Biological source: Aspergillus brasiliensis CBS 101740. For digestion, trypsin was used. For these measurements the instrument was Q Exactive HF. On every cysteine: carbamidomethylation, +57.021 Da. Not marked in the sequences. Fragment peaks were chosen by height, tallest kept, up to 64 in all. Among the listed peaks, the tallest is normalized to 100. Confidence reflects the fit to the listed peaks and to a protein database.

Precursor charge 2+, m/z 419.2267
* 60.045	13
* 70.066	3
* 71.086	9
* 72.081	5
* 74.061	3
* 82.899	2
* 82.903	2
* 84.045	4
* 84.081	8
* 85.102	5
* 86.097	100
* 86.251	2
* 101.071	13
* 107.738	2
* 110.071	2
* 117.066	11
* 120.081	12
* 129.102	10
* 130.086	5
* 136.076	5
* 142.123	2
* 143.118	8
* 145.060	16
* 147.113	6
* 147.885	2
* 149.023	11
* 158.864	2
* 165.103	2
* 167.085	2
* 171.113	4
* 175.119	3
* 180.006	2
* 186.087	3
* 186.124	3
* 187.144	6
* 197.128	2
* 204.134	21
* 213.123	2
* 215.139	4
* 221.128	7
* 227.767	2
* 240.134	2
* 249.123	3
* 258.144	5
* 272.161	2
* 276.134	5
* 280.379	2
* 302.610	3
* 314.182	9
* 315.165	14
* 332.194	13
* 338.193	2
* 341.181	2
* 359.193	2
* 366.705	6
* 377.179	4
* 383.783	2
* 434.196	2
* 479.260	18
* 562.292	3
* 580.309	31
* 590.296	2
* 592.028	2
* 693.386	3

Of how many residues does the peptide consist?
A total of 8 residues.

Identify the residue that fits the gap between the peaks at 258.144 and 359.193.
Difference 101.049, in line with threonine (T) (residue mass 101.048).

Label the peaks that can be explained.
ion	m/z
y1	147.113
y2	204.134
y3	332.194
y4	479.260
y4 2+	240.134
y5	580.309
y6	693.386
b2	145.060
b3	258.144
b4	359.193
y1-H2O	129.102
y1-NH3	130.086
y2-H2O	186.124
y3-H2O	314.182
y3-NH3	315.165
y5-H2O	562.292
y6-H2O 2+	338.193
y7-H2O 2+	366.705
b4-H2O	341.181
a1	60.045
a2	117.066
int GL-CO	143.118
int GL	171.113
int QG	186.087
int LT-CO	187.144
int LT-H2O	197.128
int LT	215.139
int TF-CO	221.128
int TF	249.123
int GLT	272.161
int FQ	276.134
int TFQ	377.179
immonium T	74.061
immonium Q-NH3	84.045
immonium K-NH3	84.081
immonium L/I	86.097
immonium Q	101.071
immonium F	120.081

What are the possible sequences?
SGLTFQGK (0.99)

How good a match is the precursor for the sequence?
The error is -0.4 ppm relative to the theoretical m/z of 419.2269.

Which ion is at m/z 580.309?
For m/z 580.309, the assignment is y5: the last 5 residues (TFQGK), charge 1+.